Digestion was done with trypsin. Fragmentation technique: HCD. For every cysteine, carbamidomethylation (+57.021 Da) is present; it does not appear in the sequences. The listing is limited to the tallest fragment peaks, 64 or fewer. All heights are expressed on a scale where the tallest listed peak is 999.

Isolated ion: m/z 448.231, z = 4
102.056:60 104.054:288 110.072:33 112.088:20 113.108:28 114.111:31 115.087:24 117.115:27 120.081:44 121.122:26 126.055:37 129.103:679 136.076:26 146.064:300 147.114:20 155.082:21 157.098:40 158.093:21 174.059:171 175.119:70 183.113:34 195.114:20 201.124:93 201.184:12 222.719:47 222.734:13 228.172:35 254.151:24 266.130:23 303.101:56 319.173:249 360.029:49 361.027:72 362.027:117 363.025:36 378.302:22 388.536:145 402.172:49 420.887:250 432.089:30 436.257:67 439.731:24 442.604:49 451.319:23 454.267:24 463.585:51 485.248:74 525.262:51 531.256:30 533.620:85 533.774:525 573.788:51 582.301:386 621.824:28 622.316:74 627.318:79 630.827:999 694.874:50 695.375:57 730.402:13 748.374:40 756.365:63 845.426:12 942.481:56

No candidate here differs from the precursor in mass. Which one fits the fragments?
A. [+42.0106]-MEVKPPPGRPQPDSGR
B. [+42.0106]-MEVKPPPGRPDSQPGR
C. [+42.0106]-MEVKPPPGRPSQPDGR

Pick A, [+42.0106]-MEVKPPPGRPQPDSGR.

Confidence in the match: 0.99
Ions assigned: 102.056 [immonium E], 104.054 [immonium M], 112.088 [immonium R-NH3], 146.064 [a1], 155.082 [int. PG], 158.093 [y1-NH3], 174.059 [b1], 175.119 [y1], 195.114 [int. PP], 228.172 [int. VK], 266.130 [y5 2+], 303.101 [b2], 319.173 [y3], 388.536 [y11 3+], 402.172 [b3], 420.887 [y12 3+], 439.731 [b8 2+], 454.267 [int. EVKP], 463.585 [y13 3+], 485.248 [y9 2+], 525.262 [y10-NH3 2+], 531.256 [y5], 533.774 [y10 2+], 573.788 [y11-NH3 2+], 582.301 [y11 2+], 621.824 [b11-NH3 2+], 622.316 [y12-NH3 2+], 627.318 [b5], 630.827 [y12 2+], 694.874 [y13 2+], 695.375 [y13 2+ 13C], 756.365 [y7]